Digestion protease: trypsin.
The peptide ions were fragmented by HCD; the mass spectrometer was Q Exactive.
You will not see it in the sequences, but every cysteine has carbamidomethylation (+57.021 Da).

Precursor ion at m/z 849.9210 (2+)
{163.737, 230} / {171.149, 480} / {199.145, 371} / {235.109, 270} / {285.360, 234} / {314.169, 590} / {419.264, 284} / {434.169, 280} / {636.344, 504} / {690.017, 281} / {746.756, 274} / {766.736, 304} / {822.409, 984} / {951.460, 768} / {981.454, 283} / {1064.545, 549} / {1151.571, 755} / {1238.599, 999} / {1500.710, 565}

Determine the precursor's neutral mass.
With 1.00728 as the proton mass, (m/z − 1.00728) × 2 = 1697.827 Da.

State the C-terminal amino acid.
That is arginine (R).

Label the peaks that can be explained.
636.344	y6
822.409	y8 +GE
951.460	y9 +E
1064.545	y10 +L
1151.571	y11 +S
1238.599	y12 +S
1500.710	y14 +DF
199.145	b2 +VV
314.169	b3 +D
171.149	a2
235.109	internal-FS

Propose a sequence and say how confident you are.
VVDFSSLEGEGSFGLR, very high

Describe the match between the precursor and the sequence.
Using the theoretical m/z of 849.9203, one obtains an error of +0.8 ppm.

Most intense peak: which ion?
For m/z 1238.599, the assignment is y12: the last 12 residues (SSLEGEGSFGLR), charge 1+.